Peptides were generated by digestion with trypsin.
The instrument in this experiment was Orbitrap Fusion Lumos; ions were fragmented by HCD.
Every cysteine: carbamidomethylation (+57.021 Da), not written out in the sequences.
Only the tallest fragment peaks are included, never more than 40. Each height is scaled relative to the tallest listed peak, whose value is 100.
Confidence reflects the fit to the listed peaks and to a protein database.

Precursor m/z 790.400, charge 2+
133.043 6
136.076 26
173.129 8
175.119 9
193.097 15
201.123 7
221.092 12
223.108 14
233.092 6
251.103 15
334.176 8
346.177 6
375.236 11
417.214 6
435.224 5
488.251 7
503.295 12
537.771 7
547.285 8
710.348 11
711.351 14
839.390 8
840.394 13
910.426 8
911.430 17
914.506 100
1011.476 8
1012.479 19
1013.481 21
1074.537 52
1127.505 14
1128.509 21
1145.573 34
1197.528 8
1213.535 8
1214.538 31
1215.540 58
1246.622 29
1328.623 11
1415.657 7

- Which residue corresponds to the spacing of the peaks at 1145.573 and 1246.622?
  The residue matching the gap of 101.049 is threonine (T), residue mass 101.048.

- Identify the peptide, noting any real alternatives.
  GYLTACPTNVGTGLR
Probability: 0.99
Next best: none

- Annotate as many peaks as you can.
  133.043 imm. C(cam), 136.076 imm. Y, 175.119 y1, 193.097 a2, 221.092 b2, 334.176 b3, 417.214 b4-H2O, 435.224 b4, 488.251 b5-H2O, 503.295 y5, 537.771 y10²⁺, 914.506 y9, 1074.537 y10, 1145.573 y11, 1246.622 y12
Looks chimeric with: YSISDTAEYGDVTR/2 at m/z 788.86, with 251.103 b2, 375.236 y3, 547.285 y5, 710.348 y6, 839.390 y7, 910.426 y8, 1011.476 y9, 1213.535 y11